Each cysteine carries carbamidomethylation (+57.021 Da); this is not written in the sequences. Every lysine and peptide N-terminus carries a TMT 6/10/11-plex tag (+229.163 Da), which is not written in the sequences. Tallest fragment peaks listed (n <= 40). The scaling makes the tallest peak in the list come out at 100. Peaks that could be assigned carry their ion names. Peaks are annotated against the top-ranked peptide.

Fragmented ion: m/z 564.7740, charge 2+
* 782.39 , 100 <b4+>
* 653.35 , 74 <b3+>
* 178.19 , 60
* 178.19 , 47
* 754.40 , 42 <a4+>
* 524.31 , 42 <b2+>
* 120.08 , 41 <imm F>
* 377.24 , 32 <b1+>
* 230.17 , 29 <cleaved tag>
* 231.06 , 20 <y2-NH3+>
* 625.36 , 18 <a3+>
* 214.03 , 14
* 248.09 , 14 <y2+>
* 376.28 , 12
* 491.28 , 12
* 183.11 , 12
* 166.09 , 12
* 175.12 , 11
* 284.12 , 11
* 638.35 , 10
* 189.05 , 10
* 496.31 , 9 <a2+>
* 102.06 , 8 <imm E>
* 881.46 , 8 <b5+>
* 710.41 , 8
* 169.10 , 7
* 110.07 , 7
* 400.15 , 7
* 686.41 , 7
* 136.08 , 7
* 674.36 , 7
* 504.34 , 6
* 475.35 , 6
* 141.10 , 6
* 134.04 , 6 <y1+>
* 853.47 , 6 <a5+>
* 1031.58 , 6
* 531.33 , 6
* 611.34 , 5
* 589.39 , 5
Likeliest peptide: FFEEVND (confidence 99%)
Molecular formula: C49[13C]4H74N9[15N]O17
Precursor mass error: -0.3 ppm
Explained intensity: 60%
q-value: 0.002
Source protein: Very long-chain specific acyl-CoA dehydrogenase, mitochondrial (ACADVL, P49748)
Organism: Homo sapiens
Termini: one end was not made by the enzyme
Order not shown by the fragments: none

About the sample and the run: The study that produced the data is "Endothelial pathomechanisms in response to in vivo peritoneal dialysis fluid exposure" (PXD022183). Sampled organism(s): Homo sapiens. Enzyme used for proteolysis: trypsin. These are HCD spectra acquired on Q Exactive.